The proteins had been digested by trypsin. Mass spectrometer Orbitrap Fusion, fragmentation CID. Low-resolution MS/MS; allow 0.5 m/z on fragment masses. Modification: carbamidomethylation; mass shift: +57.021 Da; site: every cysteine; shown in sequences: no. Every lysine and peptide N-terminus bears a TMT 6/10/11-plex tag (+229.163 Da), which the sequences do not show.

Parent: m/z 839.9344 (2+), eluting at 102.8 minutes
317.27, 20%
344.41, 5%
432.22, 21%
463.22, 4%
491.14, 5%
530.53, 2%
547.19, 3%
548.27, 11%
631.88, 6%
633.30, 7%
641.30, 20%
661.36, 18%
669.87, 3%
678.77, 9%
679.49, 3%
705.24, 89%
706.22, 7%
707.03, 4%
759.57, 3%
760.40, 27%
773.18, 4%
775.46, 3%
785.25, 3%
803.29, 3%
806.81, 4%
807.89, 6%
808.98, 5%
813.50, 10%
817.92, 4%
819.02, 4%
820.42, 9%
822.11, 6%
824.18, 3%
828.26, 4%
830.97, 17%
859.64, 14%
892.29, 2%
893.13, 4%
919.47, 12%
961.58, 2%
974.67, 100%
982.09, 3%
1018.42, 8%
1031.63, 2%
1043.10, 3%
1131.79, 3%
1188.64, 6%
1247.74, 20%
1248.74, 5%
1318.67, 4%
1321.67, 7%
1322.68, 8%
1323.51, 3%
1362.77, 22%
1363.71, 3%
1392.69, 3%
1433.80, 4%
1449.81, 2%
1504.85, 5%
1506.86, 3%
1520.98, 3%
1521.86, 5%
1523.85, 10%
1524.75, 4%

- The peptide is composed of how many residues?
  15 residues long.

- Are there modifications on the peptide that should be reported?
  Modifications to report: none.

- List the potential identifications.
  GGFGLVVDGTDDAAR
Confidence in the match: 99%
Lower-ranked matches: none

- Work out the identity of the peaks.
  974.67,b8
705.24,y7
760.40,b6
1362.77,b12
432.22,y4
1247.74,b11
317.27,y3
661.36,b5
830.97,precursor-H2O²⁺
859.64,b7
919.47,y9
548.27,b4
820.42,y8
1018.42,y10
633.30,a5
706.22,y7 13C
1188.64,y12
491.14,b3
1248.74,b11 13C
1504.85,b14
1433.80,b13
463.22,a3
1318.67,y13-NH3
803.29,y8-NH3
1363.71,b12 13C
1392.69,y14
1131.79,y11
547.19,y5
1031.63,b9

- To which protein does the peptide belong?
  urocanate hydratase (PAPYR_5116, A0ABQ8UQS3), residues 608 to 622.

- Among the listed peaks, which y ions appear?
  y3, y4, y5, y7, y8, y9, y10, y11, y12 and y14.

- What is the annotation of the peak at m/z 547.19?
  m/z 547.19, ion y5, the last 5 residues (DDAAR), charge 1+.